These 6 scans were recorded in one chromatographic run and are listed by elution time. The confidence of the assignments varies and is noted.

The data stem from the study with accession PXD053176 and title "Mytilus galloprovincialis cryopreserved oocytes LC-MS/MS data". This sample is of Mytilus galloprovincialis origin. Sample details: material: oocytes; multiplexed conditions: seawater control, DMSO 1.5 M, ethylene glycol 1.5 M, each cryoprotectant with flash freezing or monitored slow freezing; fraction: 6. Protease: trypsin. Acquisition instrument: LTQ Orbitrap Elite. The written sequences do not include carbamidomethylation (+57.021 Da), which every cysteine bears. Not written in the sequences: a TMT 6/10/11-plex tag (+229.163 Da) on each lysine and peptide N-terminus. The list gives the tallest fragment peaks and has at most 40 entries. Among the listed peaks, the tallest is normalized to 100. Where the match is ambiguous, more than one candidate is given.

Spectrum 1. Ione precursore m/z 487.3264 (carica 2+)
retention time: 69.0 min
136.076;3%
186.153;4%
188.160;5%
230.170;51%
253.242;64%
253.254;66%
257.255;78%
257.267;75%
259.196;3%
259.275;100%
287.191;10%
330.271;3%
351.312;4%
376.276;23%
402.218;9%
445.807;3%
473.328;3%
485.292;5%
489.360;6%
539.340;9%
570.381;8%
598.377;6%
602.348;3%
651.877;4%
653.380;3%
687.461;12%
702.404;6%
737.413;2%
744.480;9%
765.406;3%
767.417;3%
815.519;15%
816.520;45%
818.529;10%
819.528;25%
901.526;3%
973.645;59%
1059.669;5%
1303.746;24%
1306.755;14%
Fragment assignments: none
Peptide: no reliable match

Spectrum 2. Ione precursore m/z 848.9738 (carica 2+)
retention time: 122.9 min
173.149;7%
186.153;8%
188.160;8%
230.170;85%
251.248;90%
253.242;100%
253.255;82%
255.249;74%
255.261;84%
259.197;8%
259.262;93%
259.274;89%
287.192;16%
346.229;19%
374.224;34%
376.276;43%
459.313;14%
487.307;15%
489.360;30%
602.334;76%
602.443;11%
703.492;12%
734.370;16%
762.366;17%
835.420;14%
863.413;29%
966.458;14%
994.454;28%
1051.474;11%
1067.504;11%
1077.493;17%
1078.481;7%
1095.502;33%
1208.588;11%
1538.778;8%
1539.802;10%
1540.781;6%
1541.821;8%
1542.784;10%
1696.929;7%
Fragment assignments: 230.170 tag ion; 602.334 b4; 376.276 y1; 374.224 b2; 1095.502 b8; 489.360 y2; 863.413 b6; 994.454 b7; 346.229 a2; 762.366 b5; 1077.493 b8-H2O; 734.370 a5; 287.192 b1; 487.307 b3; 835.420 a6; 459.313 a3; 966.458 a7; 703.492 y4; 1067.504 a8; 602.443 y3; 1208.588 b9; 259.197 a1; 1696.929 parent
Peptide: GSIDCTMTIIK [firm]

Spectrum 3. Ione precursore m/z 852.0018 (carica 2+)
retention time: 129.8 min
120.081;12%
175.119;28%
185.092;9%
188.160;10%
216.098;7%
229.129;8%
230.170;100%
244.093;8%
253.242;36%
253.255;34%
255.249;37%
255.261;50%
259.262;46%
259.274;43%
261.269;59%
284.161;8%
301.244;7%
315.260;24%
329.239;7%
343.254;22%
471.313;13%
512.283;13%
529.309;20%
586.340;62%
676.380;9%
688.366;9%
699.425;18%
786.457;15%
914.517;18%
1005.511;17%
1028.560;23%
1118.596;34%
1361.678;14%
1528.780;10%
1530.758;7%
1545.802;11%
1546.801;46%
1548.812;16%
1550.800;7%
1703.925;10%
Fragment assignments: 230.170 tag ion; 1028.560 b7; 914.517 b6; 688.366 b4; 301.244 a1; 329.239 b1
Peptide: VCQALINIEGK [fair]
Apparently also in the isolation window: LQDISQNFPSVAR [z=2] - 175.119 y1; 471.313 b2; 529.309 y5; 586.340 b3; 676.380 y6; 699.425 b4; 786.457 b5; 1005.511 y9; 1118.596 y10; 1361.678 y12

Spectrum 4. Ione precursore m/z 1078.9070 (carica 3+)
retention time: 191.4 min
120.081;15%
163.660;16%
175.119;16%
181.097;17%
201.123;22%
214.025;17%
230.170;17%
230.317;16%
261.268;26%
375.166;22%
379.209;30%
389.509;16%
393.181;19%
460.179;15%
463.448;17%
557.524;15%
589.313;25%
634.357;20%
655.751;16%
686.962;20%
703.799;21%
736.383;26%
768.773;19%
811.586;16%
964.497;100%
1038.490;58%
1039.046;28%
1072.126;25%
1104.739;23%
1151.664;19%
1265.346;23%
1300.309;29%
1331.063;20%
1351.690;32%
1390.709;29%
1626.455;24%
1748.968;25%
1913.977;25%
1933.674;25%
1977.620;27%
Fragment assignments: 964.497 b7; 1038.490 y9; 1351.690 y12; 379.209 y3; 1390.709 b11; 736.383 b5; 589.313 b4; 375.166 internal-PNY; 230.170 tag ion; 175.119 y1; 120.081 F immonium
Peptide: SSQGFLDIQGQPPTVVVTLPNYAVDFGR [good]

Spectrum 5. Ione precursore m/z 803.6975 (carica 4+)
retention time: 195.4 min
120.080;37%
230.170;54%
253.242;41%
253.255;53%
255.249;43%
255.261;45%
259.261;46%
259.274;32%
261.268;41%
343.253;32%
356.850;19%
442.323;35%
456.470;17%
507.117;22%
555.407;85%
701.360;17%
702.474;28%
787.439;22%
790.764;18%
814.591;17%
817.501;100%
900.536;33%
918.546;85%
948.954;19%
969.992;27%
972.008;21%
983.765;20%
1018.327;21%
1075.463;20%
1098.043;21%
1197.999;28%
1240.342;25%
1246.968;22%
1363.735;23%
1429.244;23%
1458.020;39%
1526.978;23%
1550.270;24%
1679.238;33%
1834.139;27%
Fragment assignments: 817.501 b5; 918.546 b6; 555.407 b3; 230.170 tag ion; 120.080 F immonium; 442.323 b2; 900.536 b6-H2O; 343.253 b1; 702.474 b4; 969.992 y12 2+; 1363.735 y7; 787.439 y9 2+
Peptide: IVLFDTLLEDYSPLNKEEEEK [good]

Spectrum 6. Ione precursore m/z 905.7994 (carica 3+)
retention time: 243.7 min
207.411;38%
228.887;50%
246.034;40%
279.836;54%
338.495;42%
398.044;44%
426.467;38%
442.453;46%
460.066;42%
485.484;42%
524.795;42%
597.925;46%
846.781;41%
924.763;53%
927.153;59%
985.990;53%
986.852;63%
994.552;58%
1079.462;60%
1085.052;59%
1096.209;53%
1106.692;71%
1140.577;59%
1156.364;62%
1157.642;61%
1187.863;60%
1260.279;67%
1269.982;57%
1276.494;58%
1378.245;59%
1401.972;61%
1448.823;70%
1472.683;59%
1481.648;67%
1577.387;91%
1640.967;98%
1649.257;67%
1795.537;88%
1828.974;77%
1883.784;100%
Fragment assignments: none
Peptide: unknown